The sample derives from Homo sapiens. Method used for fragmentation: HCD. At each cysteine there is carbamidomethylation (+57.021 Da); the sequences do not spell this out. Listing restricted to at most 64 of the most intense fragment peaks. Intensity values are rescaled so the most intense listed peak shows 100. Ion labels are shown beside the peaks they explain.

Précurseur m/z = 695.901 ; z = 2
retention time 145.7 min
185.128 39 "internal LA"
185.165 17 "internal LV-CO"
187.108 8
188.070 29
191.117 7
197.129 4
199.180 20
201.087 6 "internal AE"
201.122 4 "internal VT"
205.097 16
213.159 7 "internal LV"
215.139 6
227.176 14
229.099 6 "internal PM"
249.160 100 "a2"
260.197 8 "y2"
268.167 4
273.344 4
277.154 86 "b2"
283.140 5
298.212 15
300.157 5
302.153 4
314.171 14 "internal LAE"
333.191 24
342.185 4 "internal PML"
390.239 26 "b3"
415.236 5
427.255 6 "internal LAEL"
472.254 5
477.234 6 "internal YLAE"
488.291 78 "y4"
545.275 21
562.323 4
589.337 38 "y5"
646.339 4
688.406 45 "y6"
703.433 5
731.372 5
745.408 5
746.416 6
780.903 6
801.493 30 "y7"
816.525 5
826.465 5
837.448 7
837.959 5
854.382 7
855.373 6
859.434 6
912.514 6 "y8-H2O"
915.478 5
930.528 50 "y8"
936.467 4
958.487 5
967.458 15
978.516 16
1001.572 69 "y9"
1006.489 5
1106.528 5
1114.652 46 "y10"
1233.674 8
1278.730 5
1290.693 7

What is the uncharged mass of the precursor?
It is 1389.787 Da, since (m/z − 1.00728) × 2 gives that value.

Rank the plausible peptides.
LYLAELVTPMLK (very high)

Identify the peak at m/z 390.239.
The ion b3 gives the peak at m/z 390.239; it corresponds to the first 3 residues (LYL), charge 1+.

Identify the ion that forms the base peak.
The annotation at m/z 249.160 is a2, which stands for the first 2 residues (LY), charge 1+, minus CO.

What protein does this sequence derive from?
Eukaryotic translation initiation factor 4 gamma 3 (EIF4G3, O43432), residues 1318 to 1329.

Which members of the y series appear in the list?
y2, y4, y5, y6, y7, y8, y9 and y10.